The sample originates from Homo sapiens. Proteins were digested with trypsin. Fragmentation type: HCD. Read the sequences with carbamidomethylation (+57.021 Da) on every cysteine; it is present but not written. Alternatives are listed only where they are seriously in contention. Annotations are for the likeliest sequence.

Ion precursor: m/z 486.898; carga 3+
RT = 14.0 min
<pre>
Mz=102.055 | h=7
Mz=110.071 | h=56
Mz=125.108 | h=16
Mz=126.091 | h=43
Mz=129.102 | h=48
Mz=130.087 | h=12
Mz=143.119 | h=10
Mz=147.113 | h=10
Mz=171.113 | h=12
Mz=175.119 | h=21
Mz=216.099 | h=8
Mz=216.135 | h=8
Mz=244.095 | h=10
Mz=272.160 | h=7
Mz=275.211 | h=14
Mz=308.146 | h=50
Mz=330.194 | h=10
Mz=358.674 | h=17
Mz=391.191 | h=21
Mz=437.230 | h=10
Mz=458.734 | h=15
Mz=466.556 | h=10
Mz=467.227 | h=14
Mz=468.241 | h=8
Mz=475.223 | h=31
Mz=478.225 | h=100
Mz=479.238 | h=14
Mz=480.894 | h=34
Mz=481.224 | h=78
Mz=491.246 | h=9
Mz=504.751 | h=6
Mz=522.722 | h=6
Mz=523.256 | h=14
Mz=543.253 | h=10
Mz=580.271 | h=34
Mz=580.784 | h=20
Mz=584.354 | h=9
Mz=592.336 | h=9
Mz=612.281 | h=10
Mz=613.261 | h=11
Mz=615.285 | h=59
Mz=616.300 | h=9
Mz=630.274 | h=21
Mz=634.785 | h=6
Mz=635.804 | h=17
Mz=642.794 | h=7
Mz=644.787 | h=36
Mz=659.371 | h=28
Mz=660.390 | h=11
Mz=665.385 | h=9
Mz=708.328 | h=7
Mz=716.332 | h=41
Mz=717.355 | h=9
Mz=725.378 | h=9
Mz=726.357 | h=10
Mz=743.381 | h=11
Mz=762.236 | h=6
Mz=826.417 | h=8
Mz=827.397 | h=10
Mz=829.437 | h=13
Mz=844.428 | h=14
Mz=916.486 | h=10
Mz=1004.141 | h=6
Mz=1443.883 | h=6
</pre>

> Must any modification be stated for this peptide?
Yes, list acetylation on the N-terminus.

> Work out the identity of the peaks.
478.225 y4+ | 481.224 precursor-NH3+++ | 615.285 y5+ | 110.071 Imm-H | 308.146 y5++ | 716.332 y6+ | 644.787 y11++ | 480.894 precursor-H2O+++ | 580.271 y10++ | 175.119 y1+ | 630.274 b5+ | 391.191 y3+ | 358.674 y6++ | 458.734 y8++ | 523.256 y9++ | 171.113 b1+ | 143.119 a1+ | 244.095 internal EN | 216.099 internal EN-CO | 102.055 Imm-E | 642.794 b11++ | 272.160 a2+

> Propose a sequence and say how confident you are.
(ac)-KENESLTHSTDR
Certainty: 0.99
Lower-ranked matches: none found